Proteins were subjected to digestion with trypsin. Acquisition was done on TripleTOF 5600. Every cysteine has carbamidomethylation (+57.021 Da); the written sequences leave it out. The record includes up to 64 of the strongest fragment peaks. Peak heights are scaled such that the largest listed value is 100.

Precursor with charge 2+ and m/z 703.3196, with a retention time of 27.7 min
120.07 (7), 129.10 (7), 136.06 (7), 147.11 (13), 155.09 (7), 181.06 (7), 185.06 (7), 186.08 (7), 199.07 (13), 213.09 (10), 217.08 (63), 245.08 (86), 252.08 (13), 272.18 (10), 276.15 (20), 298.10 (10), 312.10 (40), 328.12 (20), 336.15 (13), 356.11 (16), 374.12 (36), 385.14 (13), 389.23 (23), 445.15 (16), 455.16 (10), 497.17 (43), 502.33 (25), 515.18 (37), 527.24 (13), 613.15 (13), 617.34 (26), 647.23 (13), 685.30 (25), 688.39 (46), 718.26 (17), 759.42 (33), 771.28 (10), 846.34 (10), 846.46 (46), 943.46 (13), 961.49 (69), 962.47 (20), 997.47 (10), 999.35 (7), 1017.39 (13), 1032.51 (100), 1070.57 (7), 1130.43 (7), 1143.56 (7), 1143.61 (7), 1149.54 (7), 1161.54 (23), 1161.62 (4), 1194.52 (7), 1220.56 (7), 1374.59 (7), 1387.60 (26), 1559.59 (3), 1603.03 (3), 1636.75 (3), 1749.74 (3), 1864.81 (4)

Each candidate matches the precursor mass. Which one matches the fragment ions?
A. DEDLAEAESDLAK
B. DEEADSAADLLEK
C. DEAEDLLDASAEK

Option B: DEEADSAADLLEK.

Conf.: 99%
Peaks accounted for: 147.11 -> y1 | 276.15 -> y2 | 389.23 -> y3 | 502.33 -> y4 | 617.34 -> y5 | 688.39 -> y6 | 759.42 -> y7 | 846.46 -> y8 | 961.49 -> y9 | 1032.51 -> y10 | 1161.54 -> y11 | 245.08 -> b2 | 374.12 -> b3 | 445.15 -> b4 | 718.26 -> b7 | 1017.39 -> b10 | 943.46 -> y9-H2O | 1143.56 -> y11-H2O | 356.11 -> b3-H2O | 771.28 -> b8-H2O | 217.08 -> a2